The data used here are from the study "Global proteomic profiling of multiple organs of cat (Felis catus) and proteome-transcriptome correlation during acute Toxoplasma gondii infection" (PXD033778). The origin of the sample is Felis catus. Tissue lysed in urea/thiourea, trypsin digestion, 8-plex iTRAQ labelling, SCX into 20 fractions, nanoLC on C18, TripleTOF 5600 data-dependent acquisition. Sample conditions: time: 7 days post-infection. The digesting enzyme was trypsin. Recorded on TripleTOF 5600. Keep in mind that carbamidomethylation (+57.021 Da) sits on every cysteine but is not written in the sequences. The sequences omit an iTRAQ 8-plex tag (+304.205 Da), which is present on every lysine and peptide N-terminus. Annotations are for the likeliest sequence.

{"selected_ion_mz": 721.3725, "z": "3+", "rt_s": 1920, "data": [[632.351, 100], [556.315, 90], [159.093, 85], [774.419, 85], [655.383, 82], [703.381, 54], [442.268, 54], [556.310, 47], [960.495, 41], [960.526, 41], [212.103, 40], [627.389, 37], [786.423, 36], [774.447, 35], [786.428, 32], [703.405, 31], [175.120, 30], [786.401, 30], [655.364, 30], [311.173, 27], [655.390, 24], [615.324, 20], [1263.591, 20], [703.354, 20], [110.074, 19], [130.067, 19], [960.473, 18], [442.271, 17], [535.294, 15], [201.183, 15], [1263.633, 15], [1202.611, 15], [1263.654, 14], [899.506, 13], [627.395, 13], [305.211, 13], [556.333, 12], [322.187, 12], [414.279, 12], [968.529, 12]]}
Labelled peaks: [(159.093, "immonium W"), (175.120, "y1"), (212.103, "internal-PN"), (305.211, "tag ion"), (311.173, "internal-PNV"), (322.187, "y2"), (414.279, "a1"), (442.271, "b1"), (535.294, "y4"), (556.315, "b2"), (615.324, "y5-NH3"), (627.389, "a3"), (632.351, "y5"), (655.383, "b3"), (703.381, "y6"), (774.419, "y7"), (786.423, "b4"), (899.506, "b5"), (960.495, "y8"), (968.529, "b6-H2O"), (1202.611, "b8")]
Top hit: HNVMISSEWAAPNVFR (confidence 99%)
Chemical formula: C90[13C]7H148N27[15N]O26S; Calculated mass: 2161.1045 Da; Protein: Methanethiol oxidase (SELENBP1, A0ABI7Z859); Position in protein: 205-220; Organism: Felis catus; Observed mass: 2161.096 Da